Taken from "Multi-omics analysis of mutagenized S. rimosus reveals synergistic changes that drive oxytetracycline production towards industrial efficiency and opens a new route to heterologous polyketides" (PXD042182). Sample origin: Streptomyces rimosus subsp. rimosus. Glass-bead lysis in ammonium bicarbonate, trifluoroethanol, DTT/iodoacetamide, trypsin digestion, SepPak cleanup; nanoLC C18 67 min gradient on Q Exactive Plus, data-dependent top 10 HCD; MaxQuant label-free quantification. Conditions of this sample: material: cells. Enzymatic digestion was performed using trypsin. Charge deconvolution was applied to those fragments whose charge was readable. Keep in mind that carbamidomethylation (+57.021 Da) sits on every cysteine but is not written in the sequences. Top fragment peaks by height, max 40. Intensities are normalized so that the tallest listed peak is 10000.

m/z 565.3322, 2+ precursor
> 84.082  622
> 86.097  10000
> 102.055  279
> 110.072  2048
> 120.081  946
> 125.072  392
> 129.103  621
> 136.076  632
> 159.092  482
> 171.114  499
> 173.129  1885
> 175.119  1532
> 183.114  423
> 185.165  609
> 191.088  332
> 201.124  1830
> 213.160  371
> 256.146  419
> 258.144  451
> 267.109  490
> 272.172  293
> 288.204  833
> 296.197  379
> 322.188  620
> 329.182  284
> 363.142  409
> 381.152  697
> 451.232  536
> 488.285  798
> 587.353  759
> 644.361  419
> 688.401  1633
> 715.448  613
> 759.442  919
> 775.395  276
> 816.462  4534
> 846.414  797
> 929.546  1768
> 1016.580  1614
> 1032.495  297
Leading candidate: ISLGATVAELR [99%]
Modified residues: none
Molecular formula: C49H88N14O16
Theoretical neutral mass: 1128.6503 Da
Protein match: Carbamoyl phosphate synthase large chain (carB, A0ABY3ZFN0)
Residues: 871-881
Neutral mass: 1128.650 Da
Peak assignments: y1+ = 175.119, y2+ = 288.204, y4+ = 488.285, y5+ = 587.353, y6+ = 688.401, y7+ = 759.442, y8+ = 816.462, y9+ = 929.546, y10+ = 1016.580, b2+ = 201.124, b2-H2O+ = 183.114, b3-H2O+ = 296.197, a2+ = 173.129, int. LG = 171.114, int. SLG = 258.144, int. SLGA = 329.182, immonium L/I = 86.097, immonium E = 102.055